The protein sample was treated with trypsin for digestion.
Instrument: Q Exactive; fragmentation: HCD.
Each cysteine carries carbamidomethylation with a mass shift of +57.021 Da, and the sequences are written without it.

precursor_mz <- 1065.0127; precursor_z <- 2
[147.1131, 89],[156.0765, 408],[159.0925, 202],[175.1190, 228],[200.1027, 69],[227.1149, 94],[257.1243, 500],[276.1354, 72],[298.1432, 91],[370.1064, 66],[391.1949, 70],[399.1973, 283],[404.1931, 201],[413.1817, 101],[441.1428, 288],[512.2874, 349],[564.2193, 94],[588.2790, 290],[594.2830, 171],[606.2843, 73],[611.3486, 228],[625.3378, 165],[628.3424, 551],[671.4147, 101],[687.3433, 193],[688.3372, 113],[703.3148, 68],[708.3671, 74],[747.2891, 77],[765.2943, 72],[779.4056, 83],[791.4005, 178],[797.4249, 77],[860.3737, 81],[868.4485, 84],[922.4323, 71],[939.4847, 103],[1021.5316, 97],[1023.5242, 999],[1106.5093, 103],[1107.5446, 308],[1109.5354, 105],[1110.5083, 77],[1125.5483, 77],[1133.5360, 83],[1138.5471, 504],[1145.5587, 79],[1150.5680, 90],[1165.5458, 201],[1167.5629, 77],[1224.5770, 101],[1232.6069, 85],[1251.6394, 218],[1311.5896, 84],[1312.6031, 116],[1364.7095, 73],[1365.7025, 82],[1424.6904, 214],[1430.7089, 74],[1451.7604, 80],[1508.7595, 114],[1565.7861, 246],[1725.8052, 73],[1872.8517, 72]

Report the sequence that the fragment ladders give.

Since the precursor at m/z 1065.0127 has charge 2+, its neutral mass is 2128.011 Da.

The y series is read from the C-terminus and starts from water plus a proton (19.018):
y1 156.0765: +137.0587 = H
y2 227.1149: +71.0384 = A
y4 399.1973: +172.0824 = a gap (could be A + T, in either order)
y5 512.2874: +113.0901 = L/I
y6 611.3486: +99.0612 = V
y7 797.4249: +186.0763 = W
y9 1023.5242: +226.0993 = a gap (could be E + P, in either order)
y10 1138.5471: +115.0229 = D
y11 1251.6394: +113.0923 = L/I
y12 1364.7095: +113.0701 = L/I
y13 1451.7604: +87.0509 = S
y ion 1565.7861: +114.0257 = possibly N, or G + G
y ion 1725.8052: +160.0191 = C(+57.02)
Last y ion to MH+: 403.21 = a gap that this step does not resolve

b ions in order from the N-terminus, measured from a proton (1.007):
b ion 257.1243: +256.1170 = possibly Q + Q
b ion 404.1931: +147.0688 = F
b ion 564.2193: +160.0262 = C(+57.02)
b ion 765.2943: +201.0750 = a gap (could be N + S, in either order)
b ion 1106.5093: +341.2150 = a gap that this step does not resolve

These steps get as far as <256.1170>FC<114.0257>SLLD<226.0993>WVL<172.0824>AH, leaving the gaps open. I and L are not distinguished.

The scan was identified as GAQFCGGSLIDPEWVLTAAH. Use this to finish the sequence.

- GAQ: calculated 256.117, observed 256.1170
- GG: calculated 114.043, observed 114.0257
- PE: calculated 226.095, observed 226.0993
- TA: calculated 172.085, observed 172.0824
The peptide's calculated mass is 2128.005 Da.

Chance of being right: 0.99
Assignments: 156.0765 y1 | 159.0925 imm(W) | 200.1027 internal AQ | 227.1149 y2 | 257.1243 b3 | 276.1354 internal QF | 399.1973 y4 | 404.1931 b4 | 413.1817 internal PEW | 512.2874 y5 | 564.2193 b5 | 611.3486 y6 | 747.2891 b8-H2O | 765.2943 b8 | 779.4056 y7-H2O | 797.4249 y7 | 860.3737 b9-H2O | 1023.5242 y9 | 1106.5093 b11 | 1138.5471 y10 | 1251.6394 y11 | 1364.7095 y12 | 1365.7025 y12 isotope | 1451.7604 y13 | 1508.7595 y14 | 1565.7861 y15 | 1725.8052 y16